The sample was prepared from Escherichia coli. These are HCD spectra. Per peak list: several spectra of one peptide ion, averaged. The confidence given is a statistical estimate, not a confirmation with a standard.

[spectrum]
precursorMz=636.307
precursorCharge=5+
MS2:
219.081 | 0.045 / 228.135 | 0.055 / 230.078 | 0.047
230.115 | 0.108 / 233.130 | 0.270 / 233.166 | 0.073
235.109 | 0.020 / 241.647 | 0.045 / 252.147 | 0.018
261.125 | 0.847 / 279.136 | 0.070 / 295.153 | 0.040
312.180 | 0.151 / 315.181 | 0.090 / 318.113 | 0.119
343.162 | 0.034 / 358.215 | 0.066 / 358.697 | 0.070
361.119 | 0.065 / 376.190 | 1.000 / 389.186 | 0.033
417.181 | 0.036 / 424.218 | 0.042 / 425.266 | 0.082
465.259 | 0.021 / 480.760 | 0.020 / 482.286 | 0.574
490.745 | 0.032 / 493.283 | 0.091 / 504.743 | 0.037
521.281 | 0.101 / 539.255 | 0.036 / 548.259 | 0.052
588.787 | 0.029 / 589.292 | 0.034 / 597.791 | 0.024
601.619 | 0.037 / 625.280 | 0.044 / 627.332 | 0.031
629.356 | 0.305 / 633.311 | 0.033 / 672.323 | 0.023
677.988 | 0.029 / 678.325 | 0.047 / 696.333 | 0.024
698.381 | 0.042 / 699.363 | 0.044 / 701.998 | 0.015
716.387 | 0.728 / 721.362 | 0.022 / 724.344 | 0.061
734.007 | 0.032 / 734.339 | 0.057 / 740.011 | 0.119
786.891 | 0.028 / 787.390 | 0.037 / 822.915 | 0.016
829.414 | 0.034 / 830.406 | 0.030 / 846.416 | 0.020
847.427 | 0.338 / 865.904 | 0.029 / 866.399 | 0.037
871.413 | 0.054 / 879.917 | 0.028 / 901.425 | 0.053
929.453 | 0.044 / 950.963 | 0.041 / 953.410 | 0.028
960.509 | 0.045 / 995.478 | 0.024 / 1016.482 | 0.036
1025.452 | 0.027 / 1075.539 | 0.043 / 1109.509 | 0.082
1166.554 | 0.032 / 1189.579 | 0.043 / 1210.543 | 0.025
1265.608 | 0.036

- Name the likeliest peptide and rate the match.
  - ADMVAHVFHSVASKYDVMNDLMSFGIHR (0.99)

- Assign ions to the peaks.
  - 716.39: y6+
- 482.29: y4+
- 847.43: y7+
- 629.36: y5+
- 233.13: y4-NH3++
- 312.18: y2+
- 740.01: b20+++
- 318.11: b3+
- 315.18: y5++
- 425.27: y3+
- 1109.51: b20++
- 358.70: y6++
- 361.12: internal MND
- 724.34: b7+
- 871.41: b8+
- 548.26: b10++
- 230.08: internal ND
- 219.08: internal MS
- 960.51: y8+
- 241.65: y4++
- 929.45: b17++
- 699.36: y6-NH3+
- 625.28: b6+
- 1075.54: y9+
- 1189.58: y10+
- 424.22: y7++
- 698.38: y6-H2O+
- 295.15: y2-NH3+
- 504.74: b9++
- 417.18: b4+
- 539.26: b10-H2O++
- 1265.61: b12+
- 589.29: b11-H2O++ isotope
- 829.41: y7-H2O+
- 343.16: internal NDL
- 389.19: a4+
- 633.31: b12++
- 830.41: y7-NH3+
- 588.79: b11-H2O++
- 879.92: b16++
- 597.79: b11++
- 465.26: y4-NH3+
- 235.11: internal SF
- 480.76: y8++